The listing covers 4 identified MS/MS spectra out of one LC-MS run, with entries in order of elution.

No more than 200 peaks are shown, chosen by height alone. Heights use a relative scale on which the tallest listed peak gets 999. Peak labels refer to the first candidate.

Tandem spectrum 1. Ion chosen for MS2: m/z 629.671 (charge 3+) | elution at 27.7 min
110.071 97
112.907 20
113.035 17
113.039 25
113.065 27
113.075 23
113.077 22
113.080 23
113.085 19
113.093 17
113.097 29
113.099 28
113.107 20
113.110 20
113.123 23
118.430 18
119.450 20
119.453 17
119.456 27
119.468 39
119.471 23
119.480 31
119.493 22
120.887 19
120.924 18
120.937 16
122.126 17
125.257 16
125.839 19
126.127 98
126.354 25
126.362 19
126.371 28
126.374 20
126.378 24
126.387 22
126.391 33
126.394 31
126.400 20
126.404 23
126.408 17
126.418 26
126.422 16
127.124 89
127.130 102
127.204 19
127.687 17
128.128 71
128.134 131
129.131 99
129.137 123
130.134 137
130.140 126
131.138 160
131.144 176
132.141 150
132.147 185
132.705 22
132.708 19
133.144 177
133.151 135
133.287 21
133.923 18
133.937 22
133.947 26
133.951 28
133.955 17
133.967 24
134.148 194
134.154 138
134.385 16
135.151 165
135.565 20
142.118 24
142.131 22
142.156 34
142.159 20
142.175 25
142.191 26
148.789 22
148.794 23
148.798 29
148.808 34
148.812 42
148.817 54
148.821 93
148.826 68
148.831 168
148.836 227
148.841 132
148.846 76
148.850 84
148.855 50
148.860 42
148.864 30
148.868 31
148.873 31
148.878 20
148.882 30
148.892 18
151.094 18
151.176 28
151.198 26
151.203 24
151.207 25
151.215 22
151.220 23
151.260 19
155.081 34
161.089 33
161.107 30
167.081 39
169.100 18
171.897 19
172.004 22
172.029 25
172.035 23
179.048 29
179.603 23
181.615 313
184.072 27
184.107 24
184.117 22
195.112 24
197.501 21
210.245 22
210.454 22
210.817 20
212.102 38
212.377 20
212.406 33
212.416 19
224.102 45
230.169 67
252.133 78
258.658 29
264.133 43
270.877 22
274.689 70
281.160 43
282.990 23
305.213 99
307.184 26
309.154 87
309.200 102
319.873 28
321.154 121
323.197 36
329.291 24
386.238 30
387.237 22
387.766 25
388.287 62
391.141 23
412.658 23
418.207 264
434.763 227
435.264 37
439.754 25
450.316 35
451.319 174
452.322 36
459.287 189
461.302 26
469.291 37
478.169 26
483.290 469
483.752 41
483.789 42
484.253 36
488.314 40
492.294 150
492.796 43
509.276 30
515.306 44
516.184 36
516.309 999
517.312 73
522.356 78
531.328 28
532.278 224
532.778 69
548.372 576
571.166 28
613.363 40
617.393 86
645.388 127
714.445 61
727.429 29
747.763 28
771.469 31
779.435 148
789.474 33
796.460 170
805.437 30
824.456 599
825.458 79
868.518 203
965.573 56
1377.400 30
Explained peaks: b3 516.309 | b6 824.456 | y2 548.372 | y7-H3PO4^2 483.290 | y6-H3PO4^2 434.763 | y7^2 532.278 | y6-H3PO4 868.518 | reporter 134.148 | b2 459.287 | reporter 132.147 | reporter 133.144 | reporter 131.144 | y1 451.319 | a6 796.460 | reporter 135.151 | reporter 131.138 | reporter 132.141 | reporter 134.154 | reporter 130.134 | reporter 133.151 | reporter 128.134 | reporter 130.140 | reporter 129.137 | reporter 127.130 | y3-H3PO4^2 309.200 | cleaved tag 305.213 | reporter 129.131 | reporter 126.127 | reporter 127.124 | PPN internal 309.154 | y3-H3PO4 617.393 | b6+i 825.458 | GPP internal 252.133 | b3+i 517.312 | reporter 128.128 | y2^2 274.689 | y7^2+i 532.778 | y4-H3PO4 714.445 | y7-H3PO4 965.573 | y7-H3PO4^2+i 483.789 | y6^2 483.752 | b4 613.363 | a3 488.314 | PN internal 212.102 | y6-H3PO4^2+i 435.264 | y1+i 452.322 | y6^2+i 484.253 | PPGPS[Phospho] internal 516.184 | GP internal 155.081 | y5-H3PO4 771.469 | y5-H3PO4^2 386.238 | PN-CO internal 184.107 | PP internal 195.112
Best hit: [TMTpro]-PGGPPNPPGPS[Phospho]PK[TMTpro]
Conf.: near certain, 99%
Also possible: none in contention
Molecular formula: C70[13C]14H134N17[15N]4O25P
Organism: Homo sapiens

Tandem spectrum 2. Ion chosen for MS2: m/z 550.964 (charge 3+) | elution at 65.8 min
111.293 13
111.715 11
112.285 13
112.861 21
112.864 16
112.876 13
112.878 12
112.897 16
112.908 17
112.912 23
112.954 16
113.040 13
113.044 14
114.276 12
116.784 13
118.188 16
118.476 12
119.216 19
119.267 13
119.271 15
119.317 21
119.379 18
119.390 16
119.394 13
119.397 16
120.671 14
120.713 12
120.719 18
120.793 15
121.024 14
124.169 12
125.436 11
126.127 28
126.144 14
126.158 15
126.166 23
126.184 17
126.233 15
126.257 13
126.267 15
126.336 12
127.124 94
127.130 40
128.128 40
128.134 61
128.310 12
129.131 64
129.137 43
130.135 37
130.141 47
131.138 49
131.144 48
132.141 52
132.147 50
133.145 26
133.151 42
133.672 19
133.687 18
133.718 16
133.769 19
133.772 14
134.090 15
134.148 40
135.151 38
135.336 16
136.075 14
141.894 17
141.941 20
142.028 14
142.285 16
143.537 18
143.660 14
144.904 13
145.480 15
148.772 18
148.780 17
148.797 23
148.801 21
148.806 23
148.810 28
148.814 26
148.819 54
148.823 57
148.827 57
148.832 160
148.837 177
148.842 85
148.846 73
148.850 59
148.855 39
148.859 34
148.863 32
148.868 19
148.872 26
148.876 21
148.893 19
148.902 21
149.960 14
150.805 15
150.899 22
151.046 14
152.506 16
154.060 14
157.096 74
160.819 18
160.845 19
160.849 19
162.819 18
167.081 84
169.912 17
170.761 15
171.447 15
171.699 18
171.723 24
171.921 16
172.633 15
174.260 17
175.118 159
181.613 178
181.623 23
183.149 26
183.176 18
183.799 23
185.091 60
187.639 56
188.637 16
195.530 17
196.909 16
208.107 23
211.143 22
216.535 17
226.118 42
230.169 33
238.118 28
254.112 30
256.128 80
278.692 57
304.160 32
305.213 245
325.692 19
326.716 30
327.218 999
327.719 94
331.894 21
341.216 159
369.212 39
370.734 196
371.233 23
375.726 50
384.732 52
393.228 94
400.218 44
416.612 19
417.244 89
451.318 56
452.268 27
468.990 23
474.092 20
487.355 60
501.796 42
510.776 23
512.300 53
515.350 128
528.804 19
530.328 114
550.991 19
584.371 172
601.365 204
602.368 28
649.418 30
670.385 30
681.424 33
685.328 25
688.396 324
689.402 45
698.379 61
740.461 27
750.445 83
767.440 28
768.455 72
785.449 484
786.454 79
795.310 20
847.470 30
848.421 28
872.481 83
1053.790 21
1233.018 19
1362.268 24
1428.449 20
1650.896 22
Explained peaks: y7 785.449 | y6 688.396 | cleaved tag 305.213 | y5 601.365 | b3-H3PO4 584.371 | y1 175.118 | b2 515.350 | y4 530.328 | reporter 127.124 | y7^2 393.228 | y3 417.244 | y8 872.481 | PSA internal 256.128 | y7+i 786.454 | b5-H3PO4 768.455 | reporter 129.131 | reporter 128.134 | a2 487.355 | reporter 132.141 | reporter 132.147 | reporter 131.138 | reporter 131.144 | reporter 130.141 | y6+i 689.402 | y3-NH3 400.218 | reporter 129.137 | reporter 133.151 | reporter 134.148 | reporter 127.130 | reporter 128.128 | PSAI internal 369.212 | reporter 135.151 | reporter 130.135 | b4-H3PO4 681.424 | y2 304.160 | y6-H2O 670.385 | b5-H2O 848.421 | PSA-H2O internal 238.118 | reporter 126.127 | y7-H2O 767.440 | y5+i 602.368 | reporter 133.145
Best hit: [TMTpro]-PIS[Phospho]PSPSAILER
Conf.: near certain, 99%
Also possible: none in contention
Molecular formula: C64[13C]7H121N16[15N]2O24P
Organism: Homo sapiens

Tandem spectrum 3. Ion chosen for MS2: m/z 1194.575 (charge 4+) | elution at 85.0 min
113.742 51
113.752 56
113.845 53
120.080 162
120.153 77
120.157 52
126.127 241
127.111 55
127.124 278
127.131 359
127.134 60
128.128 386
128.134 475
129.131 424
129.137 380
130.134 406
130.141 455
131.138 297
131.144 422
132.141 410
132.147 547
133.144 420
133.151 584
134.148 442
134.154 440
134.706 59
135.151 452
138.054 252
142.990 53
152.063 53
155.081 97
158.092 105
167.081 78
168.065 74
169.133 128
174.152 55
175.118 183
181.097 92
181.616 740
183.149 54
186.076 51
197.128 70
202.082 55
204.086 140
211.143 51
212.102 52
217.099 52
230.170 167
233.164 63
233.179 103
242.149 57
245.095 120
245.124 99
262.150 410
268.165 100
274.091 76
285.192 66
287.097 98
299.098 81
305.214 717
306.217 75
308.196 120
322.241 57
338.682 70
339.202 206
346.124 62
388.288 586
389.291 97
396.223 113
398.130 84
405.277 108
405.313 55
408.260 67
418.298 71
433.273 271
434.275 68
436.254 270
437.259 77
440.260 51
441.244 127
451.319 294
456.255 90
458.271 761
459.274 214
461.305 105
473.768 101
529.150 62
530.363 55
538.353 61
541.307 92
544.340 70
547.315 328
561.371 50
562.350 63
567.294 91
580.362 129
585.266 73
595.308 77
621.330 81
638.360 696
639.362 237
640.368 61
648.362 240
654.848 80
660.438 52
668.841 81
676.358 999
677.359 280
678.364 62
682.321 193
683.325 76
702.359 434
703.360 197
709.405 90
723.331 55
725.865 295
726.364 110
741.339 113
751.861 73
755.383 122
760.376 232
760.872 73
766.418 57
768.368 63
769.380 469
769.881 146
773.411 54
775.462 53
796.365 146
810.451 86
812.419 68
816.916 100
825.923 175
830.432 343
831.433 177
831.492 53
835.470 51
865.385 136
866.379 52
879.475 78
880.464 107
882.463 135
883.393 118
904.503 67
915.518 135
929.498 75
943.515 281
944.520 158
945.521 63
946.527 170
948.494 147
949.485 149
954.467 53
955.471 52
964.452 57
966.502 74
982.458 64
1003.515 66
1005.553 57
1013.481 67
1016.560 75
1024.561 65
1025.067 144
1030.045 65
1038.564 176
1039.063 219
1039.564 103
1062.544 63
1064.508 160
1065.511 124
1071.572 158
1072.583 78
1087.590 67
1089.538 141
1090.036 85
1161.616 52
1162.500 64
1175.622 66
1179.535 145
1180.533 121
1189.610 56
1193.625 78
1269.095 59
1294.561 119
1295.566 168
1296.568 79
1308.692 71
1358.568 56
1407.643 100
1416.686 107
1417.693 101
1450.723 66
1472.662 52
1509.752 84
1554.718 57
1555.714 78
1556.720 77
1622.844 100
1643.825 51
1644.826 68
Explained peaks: b3 676.358 | y4 458.271 | cleaved tag 305.214 | y6-CH4SO 638.360 | reporter 133.151 | reporter 132.147 | reporter 128.134 | reporter 130.141 | reporter 135.151 | reporter 134.148 | reporter 134.154 | y6 702.359 | reporter 129.131 | reporter 131.144 | reporter 133.144 | reporter 132.141 | y2 262.150 | reporter 130.134 | reporter 128.128 | reporter 129.137 | reporter 127.131 | b5 830.432 | b2 547.315 | reporter 131.138 | b6 943.515 | b3+i 677.359 | reporter 127.124 | b1 433.273 | PPLQ internal 436.254 | reporter 126.127 | a3 648.362 | y6-CH4SO+i 639.362 | b13^2+i 1039.063 | y4+i 459.274 | PLQ internal 339.202 | y6+i 703.360 | PPLQMD internal 682.321 | y1 175.118 | b5+i 831.433 | b13^2 1038.564 | Imm-F 120.080 | b7 1071.572 | b6+i 944.520 | a6 915.518 | y4-NH3 441.244 | PPL internal 308.196 | PGLQ internal 396.223 | a1 405.277 | y8-CH4SO 880.464 | b10 1416.686 | y1-NH3 158.092 | b13^2+2i 1039.564 | b10+i 1417.693 | PGL internal 268.165 | y2-NH3 245.124 | y5-CH4SO 541.307 | PPLQM internal 567.294 | b7+i 1072.583 | PPLQ internal+i 437.259 | PPLQMD internal+i 683.325 | cleaved tag+i 306.217 | PLQMD internal 585.266 | b12+i 1644.826 | b5-H2O 812.419 | b1+i 434.275 | y9-H3PO4 1013.481 | b13-NH3^2 1030.045 | b6+2i 945.521 | b3+2i 678.364 | TED internal 346.124 | y6-CH4SO+2i 640.368 | reporter 127.134 | y7-CH4SO 766.418 | y12-H3PO4 1358.568 | b4 773.411 | DVQK[TMTpro] internal 775.462 | VQK[TMTpro] internal 660.438 | b12 1643.825 | y4-H2O 440.260
Best hit: [TMTpro]-QNEPGLQTEDVQK[TMTpro]PPLQMDNSVFLDDDS[Phospho]NQPM[Oxidation]PVSR as its M+2 isotope
Conf.: very likely, 85%
Also possible: none in contention
Molecular formula: C187[13C]14H321N50[15N]4O73PS2
Organism: Homo sapiens

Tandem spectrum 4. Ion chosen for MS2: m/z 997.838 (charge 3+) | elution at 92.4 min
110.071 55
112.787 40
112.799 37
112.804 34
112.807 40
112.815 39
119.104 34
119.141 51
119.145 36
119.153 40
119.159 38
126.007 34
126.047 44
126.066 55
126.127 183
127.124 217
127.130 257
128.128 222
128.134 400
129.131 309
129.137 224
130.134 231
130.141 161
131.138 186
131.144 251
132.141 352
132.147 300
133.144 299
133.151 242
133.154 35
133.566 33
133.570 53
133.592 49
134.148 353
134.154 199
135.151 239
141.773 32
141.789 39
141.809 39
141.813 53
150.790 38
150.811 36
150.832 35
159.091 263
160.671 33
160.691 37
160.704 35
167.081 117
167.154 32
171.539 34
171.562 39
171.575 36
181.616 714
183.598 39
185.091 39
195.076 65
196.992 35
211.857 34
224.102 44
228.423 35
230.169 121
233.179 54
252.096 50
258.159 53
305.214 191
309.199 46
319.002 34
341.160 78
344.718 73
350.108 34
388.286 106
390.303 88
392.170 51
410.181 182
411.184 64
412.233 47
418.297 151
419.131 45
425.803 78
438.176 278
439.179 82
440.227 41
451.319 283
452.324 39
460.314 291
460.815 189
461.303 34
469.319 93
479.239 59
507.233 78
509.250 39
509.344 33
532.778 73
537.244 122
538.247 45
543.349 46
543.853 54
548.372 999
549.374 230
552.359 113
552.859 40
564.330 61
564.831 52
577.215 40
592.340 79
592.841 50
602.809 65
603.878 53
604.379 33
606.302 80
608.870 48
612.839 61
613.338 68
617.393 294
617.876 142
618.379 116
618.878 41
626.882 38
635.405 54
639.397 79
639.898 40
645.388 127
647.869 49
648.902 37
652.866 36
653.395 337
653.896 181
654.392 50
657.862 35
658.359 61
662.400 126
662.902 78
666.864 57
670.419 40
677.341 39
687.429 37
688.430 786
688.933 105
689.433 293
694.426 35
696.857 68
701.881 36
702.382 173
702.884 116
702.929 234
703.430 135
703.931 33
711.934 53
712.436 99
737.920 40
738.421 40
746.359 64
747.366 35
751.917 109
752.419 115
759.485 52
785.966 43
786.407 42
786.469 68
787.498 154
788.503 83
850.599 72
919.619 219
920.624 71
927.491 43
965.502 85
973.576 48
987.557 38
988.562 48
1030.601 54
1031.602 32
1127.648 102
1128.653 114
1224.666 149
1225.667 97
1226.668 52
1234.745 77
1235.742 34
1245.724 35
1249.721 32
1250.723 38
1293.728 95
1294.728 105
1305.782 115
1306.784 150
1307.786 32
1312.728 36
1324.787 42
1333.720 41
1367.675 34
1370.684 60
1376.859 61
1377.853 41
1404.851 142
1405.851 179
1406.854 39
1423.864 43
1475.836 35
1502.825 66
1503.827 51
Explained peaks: y2 548.372 | y4-H3PO4 688.430 | reporter 128.134 | reporter 134.148 | reporter 132.141 | b7-H3PO4^2 653.395 | reporter 129.131 | reporter 132.147 | reporter 133.144 | y3-H3PO4 617.393 | y4-H3PO4+i 689.433 | b3-H3PO4^2 460.314 | y1 451.319 | Imm-W 159.091 | reporter 127.130 | reporter 131.144 | reporter 133.151 | reporter 135.151 | b8-H3PO4^2 702.929 | reporter 130.134 | y2+i 549.374 | reporter 129.137 | reporter 128.128 | b3-H3PO4 919.619 | reporter 127.124 | reporter 134.154 | cleaved tag 305.214 | b3-H3PO4^2+i 460.815 | reporter 131.138 | reporter 126.127 | b7-H3PO4^2+i 653.896 | b8-H3PO4+i 1405.851 | b7^2 702.382 | reporter 130.141 | y5-H3PO4 787.498 | b1 418.297 | b7-H3PO4+i 1306.784 | b8-H3PO4 1404.851 | b6-H3PO4^2 617.876 | b8-H3PO4^2+i 703.430 | PS-H2O internal 167.081 | b6-H3PO4^2+i 618.379 | b7^2+i 702.884 | b8^2+i 752.419 | b7-H3PO4 1305.782 | y8-H3PO4+i 1128.653 | b5-H3PO4^2 552.359 | b8^2 751.917 | y8-H3PO4 1127.648 | a1 390.303 | y5-H3PO4+i 788.503 | b5-H2O^2 592.340 | PGW internal 341.160 | b2^2 425.803 | b6-H3PO4 1234.745 | y4-H3PO4^2 344.718 | b2 850.599 | b3-H3PO4+i 920.624 | b8 1502.825 | y8-H3PO4^2 564.330 | b6^2 666.864 | y7-H3PO4 1030.601 | y8-H3PO4^2+i 564.831 | b8+i 1503.827 | b7-H3PO4^2+2i 654.392 | b5-H2O^2+i 592.841 | y6-H3PO4 973.576 | y3-H3PO4^2 309.199 | PS[Phospho]PG internal 419.131 | y4 786.407 | b6-H3PO4^2+2i 618.878 | PGWV internal 440.227 | b5-H3PO4^2+i 552.859 | y1+i 452.324 | PS internal 185.091 | b8-H3PO4+2i 1406.854 | reporter 133.154 | b6-H2O^2 657.862 | b6-H3PO4+i 1235.742 | b8-H3PO4^2+2i 703.931 | b7-H3PO4+2i 1307.786 | y7-H3PO4+i 1031.602
Best hit: [TMTpro]-LK[TMTpro]S[Phospho]PSMAVPS[Phospho]PGWVAS[Phospho]PK[TMTpro]
Conf.: very likely, 95%
Also possible: none in contention
Molecular formula: C108[13C]21H213N24[15N]6O41P3S
Organism: Homo sapiens

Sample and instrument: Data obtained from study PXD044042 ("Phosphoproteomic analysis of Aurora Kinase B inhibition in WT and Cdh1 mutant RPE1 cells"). Organism of origin: Homo sapiens. The proteins underwent trypsin digestion. Spectra were acquired by HCD fragmentation; the instrument was Orbitrap Eclipse.